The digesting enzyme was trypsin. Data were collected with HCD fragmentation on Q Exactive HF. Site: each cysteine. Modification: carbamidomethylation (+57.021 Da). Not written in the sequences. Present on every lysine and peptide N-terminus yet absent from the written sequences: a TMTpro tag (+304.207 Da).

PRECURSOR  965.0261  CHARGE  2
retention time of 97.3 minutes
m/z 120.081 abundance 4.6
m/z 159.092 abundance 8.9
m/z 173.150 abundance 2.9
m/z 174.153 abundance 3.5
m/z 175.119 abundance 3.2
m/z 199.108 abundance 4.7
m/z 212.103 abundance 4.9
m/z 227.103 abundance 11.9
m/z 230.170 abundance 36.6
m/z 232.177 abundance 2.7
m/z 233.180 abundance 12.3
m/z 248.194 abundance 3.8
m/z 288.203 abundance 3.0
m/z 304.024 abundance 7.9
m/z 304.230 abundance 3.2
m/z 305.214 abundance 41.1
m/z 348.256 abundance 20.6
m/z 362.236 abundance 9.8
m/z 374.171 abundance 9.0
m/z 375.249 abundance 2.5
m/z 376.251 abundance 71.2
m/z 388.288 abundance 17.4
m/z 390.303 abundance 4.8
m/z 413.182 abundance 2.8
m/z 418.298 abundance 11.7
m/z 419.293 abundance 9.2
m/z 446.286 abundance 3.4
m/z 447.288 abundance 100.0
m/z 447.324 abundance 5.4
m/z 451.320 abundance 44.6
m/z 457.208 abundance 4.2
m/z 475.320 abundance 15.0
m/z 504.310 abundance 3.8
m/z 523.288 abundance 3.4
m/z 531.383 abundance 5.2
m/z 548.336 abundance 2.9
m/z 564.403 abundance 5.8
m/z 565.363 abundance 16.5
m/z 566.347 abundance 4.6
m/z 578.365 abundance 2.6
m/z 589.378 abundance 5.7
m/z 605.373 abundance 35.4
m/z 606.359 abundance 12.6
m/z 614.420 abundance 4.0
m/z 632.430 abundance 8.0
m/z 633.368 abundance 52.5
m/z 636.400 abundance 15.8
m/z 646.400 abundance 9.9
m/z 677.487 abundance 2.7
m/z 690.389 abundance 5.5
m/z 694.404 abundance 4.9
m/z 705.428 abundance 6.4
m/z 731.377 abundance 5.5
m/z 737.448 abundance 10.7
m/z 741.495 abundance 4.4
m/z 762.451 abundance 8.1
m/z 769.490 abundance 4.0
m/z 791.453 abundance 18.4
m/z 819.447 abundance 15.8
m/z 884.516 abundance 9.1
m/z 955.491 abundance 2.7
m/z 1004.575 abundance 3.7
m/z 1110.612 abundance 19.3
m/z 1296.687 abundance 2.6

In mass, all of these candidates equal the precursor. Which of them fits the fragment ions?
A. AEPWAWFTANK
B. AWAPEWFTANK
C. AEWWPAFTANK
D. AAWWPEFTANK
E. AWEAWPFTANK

AAWWPEFTANK, choice D.

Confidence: confident, 99%
Annotation: 120.081 [Imm-F], 159.092 [Imm-W], 199.108 [internal-PE-CO], 227.103 [internal-PE], 305.214 [tag ion], 348.256 [a1], 374.171 [internal-PEF], 376.251 [b1], 413.182 [internal-WPE], 419.293 [a2], 447.288 [b2], 451.320 [y1], 548.336 [y2-NH3], 565.363 [y2], 605.373 [a3], 633.368 [b3], 636.400 [y3], 737.448 [y4], 791.453 [a4], 819.447 [b4], 884.516 [y5], 1110.612 [y7], 1296.687 [y8]